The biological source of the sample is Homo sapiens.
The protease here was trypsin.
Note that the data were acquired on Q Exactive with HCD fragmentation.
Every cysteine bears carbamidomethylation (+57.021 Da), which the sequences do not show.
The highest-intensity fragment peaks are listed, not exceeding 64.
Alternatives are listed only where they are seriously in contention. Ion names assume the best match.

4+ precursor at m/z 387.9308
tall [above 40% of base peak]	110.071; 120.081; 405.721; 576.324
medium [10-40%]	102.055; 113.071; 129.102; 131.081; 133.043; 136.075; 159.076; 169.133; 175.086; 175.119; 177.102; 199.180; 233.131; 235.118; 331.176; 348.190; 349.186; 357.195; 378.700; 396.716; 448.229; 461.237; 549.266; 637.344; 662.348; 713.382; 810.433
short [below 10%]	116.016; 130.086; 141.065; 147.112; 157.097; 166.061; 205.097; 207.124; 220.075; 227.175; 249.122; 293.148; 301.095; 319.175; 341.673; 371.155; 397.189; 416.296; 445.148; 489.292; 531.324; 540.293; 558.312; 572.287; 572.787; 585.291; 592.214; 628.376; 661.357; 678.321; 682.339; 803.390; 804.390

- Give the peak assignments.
  y1 = 147.112 | y3 = 489.292 | y4 = 576.324 | y5 = 713.382 | y5 2+ = 357.195 | y6 = 810.433 | y6 2+ = 405.721 | y9 2+ = 572.287 | b2 = 159.076 | y1-H2O = 129.102 | y1-NH3 = 130.086 | y4-H2O = 558.312 | y5-H2O 2+ = 348.190 | y6-H2O 2+ = 396.716 | y7-H2O 2+ = 461.237 | b2-H2O = 141.065 | b3-H2O = 301.095 | b5-H2O = 445.148 | b6-H2O = 592.214 | a2 = 131.081 | internal GF-CO = 177.102 | internal GF = 205.097 | internal PH-CO = 207.124 | internal PH = 235.118 | E immonium = 102.055 | H immonium = 110.071 | F immonium = 120.081 | C(cam) immonium = 133.043 | y9 2+ 13C = 572.787

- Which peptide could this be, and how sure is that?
  GTCSGFEPHSWRK
Confidence: high, 99%

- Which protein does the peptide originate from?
  LIM and cysteine-rich domains protein 1 (LMCD1, Q9NZU5), residues 33 to 45.

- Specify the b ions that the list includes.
  b2.

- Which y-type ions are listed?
  y1, y3, y4, y5, y6 and y9.

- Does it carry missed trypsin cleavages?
  n = 1; after R12.